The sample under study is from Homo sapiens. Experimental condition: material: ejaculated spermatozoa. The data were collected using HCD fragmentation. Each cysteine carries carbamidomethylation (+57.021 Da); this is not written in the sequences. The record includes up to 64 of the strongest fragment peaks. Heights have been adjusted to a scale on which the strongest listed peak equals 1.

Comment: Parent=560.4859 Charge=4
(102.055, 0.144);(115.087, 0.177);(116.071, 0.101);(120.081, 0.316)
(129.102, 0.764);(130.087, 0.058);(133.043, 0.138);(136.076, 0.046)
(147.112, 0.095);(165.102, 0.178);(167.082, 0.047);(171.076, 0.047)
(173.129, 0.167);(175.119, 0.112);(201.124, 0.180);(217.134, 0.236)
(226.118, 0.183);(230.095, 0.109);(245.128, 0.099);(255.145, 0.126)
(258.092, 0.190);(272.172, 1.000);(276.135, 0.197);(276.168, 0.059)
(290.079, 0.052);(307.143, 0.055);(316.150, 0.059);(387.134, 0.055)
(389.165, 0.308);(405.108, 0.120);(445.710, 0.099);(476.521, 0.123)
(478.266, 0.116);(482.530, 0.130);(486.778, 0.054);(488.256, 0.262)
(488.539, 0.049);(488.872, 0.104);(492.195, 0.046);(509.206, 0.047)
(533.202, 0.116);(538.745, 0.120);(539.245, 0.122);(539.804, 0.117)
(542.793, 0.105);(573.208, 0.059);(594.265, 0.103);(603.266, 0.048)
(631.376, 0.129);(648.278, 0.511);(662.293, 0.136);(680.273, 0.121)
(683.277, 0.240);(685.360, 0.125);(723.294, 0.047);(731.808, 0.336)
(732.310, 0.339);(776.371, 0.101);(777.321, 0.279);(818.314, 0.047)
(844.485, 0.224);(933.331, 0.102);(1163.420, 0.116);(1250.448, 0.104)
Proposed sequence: PFKCEDPCEGENKCSEPR - 0.99
Modifications: only the fixed ones; Matched intensity: 56%; Bond coverage: 11 of 17; From protein: A-kinase anchor protein 4 (AKAP4, Q5JQC9); Location: 642-659; Species: Homo sapiens; Precursor neutral mass: 2237.914 Da; Order taken from the database: P1-F2, K3-E5, G10-E11, C14-E16
Fragment matches: 272.172 -> y_2, 648.278 -> y_5, 732.310 -> y_12++ iso1, 731.808 -> y_12++, 120.081 -> imm F, 389.165 -> b_6++, 777.321 -> b_6, 683.277 -> y_11++, 217.134 -> a_2, 258.092 -> internal-PC, 102.055 -> imm E, 133.043 -> imm C(cam), 662.293 -> b_5, 255.145 -> y_2-NH3, 539.245 -> y_9++ iso1, 405.108 -> internal-CED, 538.745 -> y_9++, 533.202 -> internal-KCED, 175.119 -> y_1, 230.095 -> internal-PC-CO, 594.265 -> y_10-H2O++, 776.371 -> y_6, 245.128 -> b_2, 445.710 -> y_7++, 276.168 -> internal-FK, 387.134 -> internal-PCE, 290.079 -> internal-CE, 603.266 -> y_10++, 723.294 -> y_12-NH3++